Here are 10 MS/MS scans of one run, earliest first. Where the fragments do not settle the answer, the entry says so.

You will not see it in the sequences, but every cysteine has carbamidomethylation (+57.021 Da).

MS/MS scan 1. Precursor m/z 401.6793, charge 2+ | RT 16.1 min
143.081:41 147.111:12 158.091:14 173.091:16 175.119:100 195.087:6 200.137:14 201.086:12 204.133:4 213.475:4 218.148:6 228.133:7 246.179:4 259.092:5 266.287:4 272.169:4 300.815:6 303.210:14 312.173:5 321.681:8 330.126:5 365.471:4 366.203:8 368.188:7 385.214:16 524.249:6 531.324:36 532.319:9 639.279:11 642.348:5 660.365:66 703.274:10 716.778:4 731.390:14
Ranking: not identified

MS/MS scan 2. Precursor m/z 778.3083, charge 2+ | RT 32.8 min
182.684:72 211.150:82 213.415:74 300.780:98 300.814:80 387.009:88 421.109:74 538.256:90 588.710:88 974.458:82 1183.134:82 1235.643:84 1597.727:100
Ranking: {"DREEDEEDAYER": "50%", "another sequence or form": "50%"}
Peak assignments:
182.684 72 ?
211.150 82 ?
213.415 74 ?
300.780 98 ?
300.814 80 ?
387.009 88 ?
421.109 74 ?
538.256 90 y(4)
588.710 88 ?
974.458 82 ?
1183.134 82 ?
1235.643 84 ?
1597.727 100 ?

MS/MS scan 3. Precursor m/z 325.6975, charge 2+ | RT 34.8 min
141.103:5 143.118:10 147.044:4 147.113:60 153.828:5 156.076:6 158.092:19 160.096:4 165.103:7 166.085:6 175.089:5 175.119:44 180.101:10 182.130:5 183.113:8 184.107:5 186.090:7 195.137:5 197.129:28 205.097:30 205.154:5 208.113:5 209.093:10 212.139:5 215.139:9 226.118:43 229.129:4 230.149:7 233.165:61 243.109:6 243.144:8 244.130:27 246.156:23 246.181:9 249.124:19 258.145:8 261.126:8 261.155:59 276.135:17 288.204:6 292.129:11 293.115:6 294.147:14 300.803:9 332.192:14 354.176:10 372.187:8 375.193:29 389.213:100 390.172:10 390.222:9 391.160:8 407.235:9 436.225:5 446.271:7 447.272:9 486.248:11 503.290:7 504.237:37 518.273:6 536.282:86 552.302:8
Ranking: no confident match

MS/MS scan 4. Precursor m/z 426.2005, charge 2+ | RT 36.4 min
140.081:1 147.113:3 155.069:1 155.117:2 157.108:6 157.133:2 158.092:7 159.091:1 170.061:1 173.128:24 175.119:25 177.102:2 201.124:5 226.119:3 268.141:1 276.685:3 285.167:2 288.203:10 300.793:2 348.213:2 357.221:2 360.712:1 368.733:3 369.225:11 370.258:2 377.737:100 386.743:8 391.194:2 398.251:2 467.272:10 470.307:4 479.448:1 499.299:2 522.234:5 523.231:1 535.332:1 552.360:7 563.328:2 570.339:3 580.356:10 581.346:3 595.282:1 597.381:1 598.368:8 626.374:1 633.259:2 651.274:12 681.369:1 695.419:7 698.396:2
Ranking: {"SLEMSER": "55%", "another sequence or form": "45%"}
Peak assignments:
140.081 1 ?
147.113 3 ?
155.069 1 ?
155.117 2 ?
157.108 6 y(1)-H2O
157.133 2 ?
158.092 7 y(1)-NH3
159.091 1 ?
170.061 1 ?
173.128 24 a(2)
175.119 25 y(1)
177.102 2 ?
201.124 5 b(2)
226.119 3 ?
268.141 1 ?
276.685 3 ?
285.167 2 ?
288.203 10 ?
300.793 2 ?
348.213 2 ?
357.221 2 ?
360.712 1 ?
368.733 3 ?
369.225 11 ?
370.258 2 ?
377.737 100 ?
386.743 8 ?
391.194 2 y(3)
398.251 2 ?
467.272 10 ?
470.307 4 ?
479.448 1 ?
499.299 2 ?
522.234 5 y(4)
523.231 1 ?
535.332 1 ?
552.360 7 ?
563.328 2 ?
570.339 3 ?
580.356 10 ?
581.346 3 ?
595.282 1 ?
597.381 1 ?
598.368 8 ?
626.374 1 ?
633.259 2 ?
651.274 12 y(5)
681.369 1 ?
695.419 7 ?
698.396 2 ?

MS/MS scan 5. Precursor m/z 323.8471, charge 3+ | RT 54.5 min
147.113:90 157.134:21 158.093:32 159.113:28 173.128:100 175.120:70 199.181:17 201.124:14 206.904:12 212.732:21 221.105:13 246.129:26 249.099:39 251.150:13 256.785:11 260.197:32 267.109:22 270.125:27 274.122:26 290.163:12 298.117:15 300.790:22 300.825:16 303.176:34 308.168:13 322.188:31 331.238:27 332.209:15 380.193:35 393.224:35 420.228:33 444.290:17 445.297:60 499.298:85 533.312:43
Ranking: unassigned

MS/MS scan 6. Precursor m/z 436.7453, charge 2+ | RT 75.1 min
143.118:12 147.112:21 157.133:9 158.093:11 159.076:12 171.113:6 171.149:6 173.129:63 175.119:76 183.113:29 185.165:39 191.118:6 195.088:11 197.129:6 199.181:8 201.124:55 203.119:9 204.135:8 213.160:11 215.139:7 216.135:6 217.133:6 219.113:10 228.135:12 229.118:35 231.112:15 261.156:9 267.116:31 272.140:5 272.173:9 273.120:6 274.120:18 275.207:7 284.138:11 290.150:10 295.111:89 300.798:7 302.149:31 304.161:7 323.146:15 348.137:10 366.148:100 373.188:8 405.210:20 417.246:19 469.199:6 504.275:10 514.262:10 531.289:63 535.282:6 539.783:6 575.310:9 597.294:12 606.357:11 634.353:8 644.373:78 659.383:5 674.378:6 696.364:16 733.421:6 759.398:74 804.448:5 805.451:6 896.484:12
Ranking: {"LDINLER": "95%"}
Peak assignments:
143.118 12 ?
147.112 21 ?
157.133 9 ?
158.093 11 y(1)-NH3
159.076 12 ?
171.113 6 ?
171.149 6 ?
173.129 63 ?
175.119 76 y(1)
183.113 29 ?
185.165 39 ?
191.118 6 ?
195.088 11 ?
197.129 6 ?
199.181 8 ?
201.124 55 a(2)
203.119 9 ?
204.135 8 ?
213.160 11 ?
215.139 7 ?
216.135 6 ?
217.133 6 ?
219.113 10 ?
228.135 12 ?
229.118 35 b(2)
231.112 15 ?
261.156 9 ?
267.116 31 ?
272.140 5 ?
272.173 9 ?
273.120 6 ?
274.120 18 ?
275.207 7 ?
284.138 11 ?
290.150 10 ?
295.111 89 ?
300.798 7 ?
302.149 31 ?
304.161 7 y(2)
323.146 15 ?
348.137 10 ?
366.148 100 ?
373.188 8 ?
405.210 20 ?
417.246 19 y(3)
469.199 6 ?
504.275 10 ?
514.262 10 y(4)-NH3
531.289 63 y(4)
535.282 6 ?
539.783 6 ?
575.310 9 ?
597.294 12 ?
606.357 11 ?
634.353 8 ?
644.373 78 y(5)
659.383 5 ?
674.378 6 ?
696.364 16 ?
733.421 6 ?
759.398 74 y(6)
804.448 5 ?
805.451 6 ?
896.484 12 ?

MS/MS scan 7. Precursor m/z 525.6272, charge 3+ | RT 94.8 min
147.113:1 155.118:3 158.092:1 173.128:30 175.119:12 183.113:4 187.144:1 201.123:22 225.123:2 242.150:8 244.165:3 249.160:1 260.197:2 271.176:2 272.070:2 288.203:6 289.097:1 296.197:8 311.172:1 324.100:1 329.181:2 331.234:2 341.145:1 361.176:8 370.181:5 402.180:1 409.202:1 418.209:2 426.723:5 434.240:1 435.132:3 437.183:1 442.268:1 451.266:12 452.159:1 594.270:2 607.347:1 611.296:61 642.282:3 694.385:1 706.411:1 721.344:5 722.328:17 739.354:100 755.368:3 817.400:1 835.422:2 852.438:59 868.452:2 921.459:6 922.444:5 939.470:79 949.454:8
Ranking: unknown

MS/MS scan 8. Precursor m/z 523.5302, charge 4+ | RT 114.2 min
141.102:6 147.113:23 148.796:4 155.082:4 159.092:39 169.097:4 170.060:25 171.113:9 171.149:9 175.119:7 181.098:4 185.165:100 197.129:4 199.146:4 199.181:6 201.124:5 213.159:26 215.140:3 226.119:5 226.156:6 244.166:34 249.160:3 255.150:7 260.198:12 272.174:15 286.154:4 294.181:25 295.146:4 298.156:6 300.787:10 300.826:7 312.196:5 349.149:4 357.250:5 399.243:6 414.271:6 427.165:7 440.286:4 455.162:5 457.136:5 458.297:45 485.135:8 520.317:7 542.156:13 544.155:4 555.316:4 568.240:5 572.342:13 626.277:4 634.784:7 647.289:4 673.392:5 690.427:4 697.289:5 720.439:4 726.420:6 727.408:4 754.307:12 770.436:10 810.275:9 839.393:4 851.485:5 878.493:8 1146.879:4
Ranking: no reliable match

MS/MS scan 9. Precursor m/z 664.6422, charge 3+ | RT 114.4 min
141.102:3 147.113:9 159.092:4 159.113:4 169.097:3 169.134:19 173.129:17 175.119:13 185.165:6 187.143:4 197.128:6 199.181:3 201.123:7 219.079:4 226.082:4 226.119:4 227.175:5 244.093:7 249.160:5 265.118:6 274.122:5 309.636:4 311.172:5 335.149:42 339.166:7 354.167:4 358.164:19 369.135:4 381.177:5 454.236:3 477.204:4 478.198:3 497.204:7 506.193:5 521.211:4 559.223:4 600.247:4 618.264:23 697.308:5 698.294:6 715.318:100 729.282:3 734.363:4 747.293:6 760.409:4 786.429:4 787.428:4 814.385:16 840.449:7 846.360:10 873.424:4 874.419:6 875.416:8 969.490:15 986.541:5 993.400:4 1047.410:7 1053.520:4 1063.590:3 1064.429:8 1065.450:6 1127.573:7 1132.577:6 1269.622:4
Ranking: no reliable match

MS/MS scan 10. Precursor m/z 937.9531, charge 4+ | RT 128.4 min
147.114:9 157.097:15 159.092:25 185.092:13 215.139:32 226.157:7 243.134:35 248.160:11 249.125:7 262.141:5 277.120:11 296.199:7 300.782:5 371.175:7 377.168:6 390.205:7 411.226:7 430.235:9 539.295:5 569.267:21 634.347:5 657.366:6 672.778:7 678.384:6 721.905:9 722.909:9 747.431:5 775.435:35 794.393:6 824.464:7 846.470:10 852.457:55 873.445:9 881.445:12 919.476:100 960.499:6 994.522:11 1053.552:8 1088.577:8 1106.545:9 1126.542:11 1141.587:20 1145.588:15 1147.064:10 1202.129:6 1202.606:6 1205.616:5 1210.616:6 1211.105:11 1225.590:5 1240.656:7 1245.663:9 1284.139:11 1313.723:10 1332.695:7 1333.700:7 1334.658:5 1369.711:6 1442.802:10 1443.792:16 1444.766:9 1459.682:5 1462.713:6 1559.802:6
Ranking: no peptide assigned

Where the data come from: The biological source of the sample is Rattus norvegicus. Liver homogenized in sodium deoxycholate buffer, reduced/alkylated (TCEP, chloroacetamide), trypsin digested, SDB-RPS StageTip cleanup; nanoLC C18 120 min gradient, Q Exactive HF-X DDA top20 HCD positive mode; MaxQuant LFQ. Experimental condition: strain: Sprague-Dawley; material: liver; treatment: none (standard diet alone); dose: 0 mg/kg body weight; medium: standard diet; time: 12 weeks. Proteins were subjected to digestion with trypsin. How were the ions fragmented? By HCD.